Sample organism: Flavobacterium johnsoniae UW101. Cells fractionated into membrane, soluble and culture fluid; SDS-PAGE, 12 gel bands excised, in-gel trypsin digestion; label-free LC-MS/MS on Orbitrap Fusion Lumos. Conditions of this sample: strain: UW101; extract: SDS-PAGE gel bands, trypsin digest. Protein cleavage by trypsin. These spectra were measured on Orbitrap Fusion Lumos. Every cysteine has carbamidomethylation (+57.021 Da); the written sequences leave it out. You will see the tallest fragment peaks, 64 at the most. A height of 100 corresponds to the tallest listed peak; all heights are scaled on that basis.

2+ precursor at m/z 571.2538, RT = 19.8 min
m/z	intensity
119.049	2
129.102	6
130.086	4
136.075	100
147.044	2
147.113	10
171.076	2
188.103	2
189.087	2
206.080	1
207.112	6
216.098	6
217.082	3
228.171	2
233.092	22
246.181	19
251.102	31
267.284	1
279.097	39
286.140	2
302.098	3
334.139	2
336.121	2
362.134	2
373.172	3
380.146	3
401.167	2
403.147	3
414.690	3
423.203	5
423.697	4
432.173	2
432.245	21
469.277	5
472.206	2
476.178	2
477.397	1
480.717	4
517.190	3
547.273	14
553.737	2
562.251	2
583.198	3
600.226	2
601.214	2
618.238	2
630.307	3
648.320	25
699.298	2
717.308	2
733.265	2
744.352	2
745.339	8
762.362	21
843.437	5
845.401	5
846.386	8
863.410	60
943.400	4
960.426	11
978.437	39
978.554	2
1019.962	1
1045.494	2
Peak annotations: 147.113 (y1 +K), 246.181 (y2 +V), 432.245 (y4 +GE), 547.273 (y5 +D), 648.320 (y6 +T), 762.362 (y7 +N), 863.410 (y8 +T), 978.437 (y9 +D), 279.097 (b2 +YD), 380.146 (b3 +T), 129.102 (y1-18), 130.086 (y1-17), 228.171 (y2-18), 630.307 (y6-18), 744.352 (y7-18), 745.339 (y7-17), 373.172 (y7-17^2+), 845.401 (y8-18), 846.386 (y8-17), 423.203 (y8-18^2+), 423.697 (y8-17^2+), 960.426 (y9-18), 480.717 (y9-18^2+), 362.134 (b3-18), 476.178 (b4-18), 251.102 (a2), 562.251 (p-18^2+), 188.103 (int. TN-28), 189.087 (int. DT-28), 216.098 (int. TN), 217.082 (int. DT), 286.140 (int. GEV), 302.098 (int. DGE), 401.167 (int. DGEV), 403.147 (int. TDGE), 432.173 (int. DTNT), 136.075 (imm Y)
Call: YDTNTDGEVK
How sure: high
Modifications: none
Chemical formula: C47H72N12O21
Theoretical neutral mass: 1140.4935 Da
Error: -0.4 ppm
Explained intensity: 85%
Cleavages seen: 8 of 9
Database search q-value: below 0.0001